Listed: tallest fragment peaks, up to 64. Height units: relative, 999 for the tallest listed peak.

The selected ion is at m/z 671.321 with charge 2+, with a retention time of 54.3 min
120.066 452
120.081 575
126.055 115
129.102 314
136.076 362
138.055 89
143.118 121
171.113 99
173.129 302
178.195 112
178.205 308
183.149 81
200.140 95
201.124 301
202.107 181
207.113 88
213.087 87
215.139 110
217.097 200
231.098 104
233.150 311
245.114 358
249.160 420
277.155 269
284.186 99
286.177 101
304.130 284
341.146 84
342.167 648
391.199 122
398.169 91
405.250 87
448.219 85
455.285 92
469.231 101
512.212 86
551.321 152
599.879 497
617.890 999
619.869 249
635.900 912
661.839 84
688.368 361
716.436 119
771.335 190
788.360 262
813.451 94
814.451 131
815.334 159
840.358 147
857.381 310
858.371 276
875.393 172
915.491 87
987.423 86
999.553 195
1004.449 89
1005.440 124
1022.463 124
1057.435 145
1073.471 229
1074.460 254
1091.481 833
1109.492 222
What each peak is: 120.066 (y(1)) | 233.150 (y(2)) | 277.155 (b(2)) | 391.199 (b(3)) | 448.219 (b(4)) | 788.360 (b(7)) | 875.393 (b(8)) | 1022.463 (b(9)) | 1109.492 (b(10)) | 215.139 (y(2)-H2O) | 771.335 (b(7)-NH3) | 857.381 (b(8)-H2O) | 858.371 (b(8)-NH3) | 1004.449 (b(9)-H2O) | 1005.440 (b(9)-NH3) | 1091.481 (b(10)-H2O) | 249.160 (a(2)) | 341.146 (int(PNE)) | 398.169 (int(GPNE)) | 120.081 (Imm-F) | 136.076 (Imm-Y)
Sequence: YLNGPNESFSIT (0.99)
Modifications: none
Chemical formula: C60H88N14O21
Calculated mass: 1340.6248 Da

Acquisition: organism=Physcomitrium patens. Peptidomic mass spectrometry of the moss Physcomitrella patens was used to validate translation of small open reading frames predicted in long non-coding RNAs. The sample: material: gametophore; extract: endogenous peptides. Protease digestion: not performed. Spectra from Q Exactive HF, fragmentation method HCD.